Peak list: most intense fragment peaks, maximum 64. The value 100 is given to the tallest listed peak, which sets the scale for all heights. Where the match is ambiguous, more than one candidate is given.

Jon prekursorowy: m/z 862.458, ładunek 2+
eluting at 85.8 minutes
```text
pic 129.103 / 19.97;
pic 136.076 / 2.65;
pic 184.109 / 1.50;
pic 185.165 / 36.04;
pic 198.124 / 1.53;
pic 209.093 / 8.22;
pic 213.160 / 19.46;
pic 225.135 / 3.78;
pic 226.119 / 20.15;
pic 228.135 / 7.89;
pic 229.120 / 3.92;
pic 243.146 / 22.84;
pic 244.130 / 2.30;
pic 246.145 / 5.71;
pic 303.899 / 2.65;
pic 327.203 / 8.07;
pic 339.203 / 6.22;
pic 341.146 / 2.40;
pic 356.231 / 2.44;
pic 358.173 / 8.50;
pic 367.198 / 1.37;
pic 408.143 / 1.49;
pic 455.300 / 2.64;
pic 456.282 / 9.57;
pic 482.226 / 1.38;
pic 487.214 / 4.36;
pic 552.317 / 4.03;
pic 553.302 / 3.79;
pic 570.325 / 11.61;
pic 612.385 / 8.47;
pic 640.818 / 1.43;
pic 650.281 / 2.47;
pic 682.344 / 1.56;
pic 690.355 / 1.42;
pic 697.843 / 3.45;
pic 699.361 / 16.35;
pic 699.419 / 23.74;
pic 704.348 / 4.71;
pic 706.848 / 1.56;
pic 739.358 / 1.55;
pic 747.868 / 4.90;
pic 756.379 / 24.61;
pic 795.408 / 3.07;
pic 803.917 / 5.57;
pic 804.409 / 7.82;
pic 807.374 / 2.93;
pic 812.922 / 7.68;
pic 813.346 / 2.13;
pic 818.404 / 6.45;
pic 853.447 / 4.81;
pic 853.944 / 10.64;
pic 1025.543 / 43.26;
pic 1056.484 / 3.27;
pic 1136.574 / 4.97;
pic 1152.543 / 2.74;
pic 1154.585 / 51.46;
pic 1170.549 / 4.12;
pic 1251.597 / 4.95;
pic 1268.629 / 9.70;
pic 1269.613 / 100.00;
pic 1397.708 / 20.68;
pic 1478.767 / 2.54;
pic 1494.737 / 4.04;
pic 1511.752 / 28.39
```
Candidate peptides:
- VINKDEYYSRPLQV - confident
Modified residues: none
Theoretical neutral mass: 1722.8941 Da
Share of listed intensity explained: 82%
Organism: Homo sapiens
Observed mass: 1722.901 Da
Interpreted peaks: Imm-Y (136.08), a2 (185.17), b2 (213.16), y2-H2O (228.14), y2-NH3 (229.12), NK internal (243.15), KD internal (244.13), y2 (246.15), b3 (327.20), PLQ internal (339.20), INK internal (356.23), NKD internal (358.17), DEY internal (408.14), b4 (455.30), y4 (456.28), NKDE internal (487.21), b5-H2O (552.32), b5-NH3 (553.30), b5 (570.33), y5 (612.39), b6-NH3 (682.34), y11-H2O²⁺ (690.36), y6 (699.42), y12-NH3²⁺ (747.87), y12²⁺ (756.38), b13-NH3²⁺ (795.41), b13²⁺ (803.92), y13-NH3²⁺ (804.41), y13²⁺ (812.92), p-H2O²⁺ (853.45), p-NH3²⁺ (853.94), y8 (1025.54), y9-H2O (1136.57), y9 (1154.59), b10-NH3 (1251.60), b10 (1268.63), y10 (1269.61), y11 (1397.71), b12 (1478.77), y12-NH3 (1494.74), y12 (1511.75)

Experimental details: This sample is of Homo sapiens origin. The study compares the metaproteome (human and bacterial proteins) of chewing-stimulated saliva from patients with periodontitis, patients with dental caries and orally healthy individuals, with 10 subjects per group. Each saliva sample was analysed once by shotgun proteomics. Sample details: material: stimulated saliva; extract: LysC and trypsin digest; method: nano-LC C18 reversed phase, Q Exactive HF, top12 DDA HCD. The fragmentation method was HCD.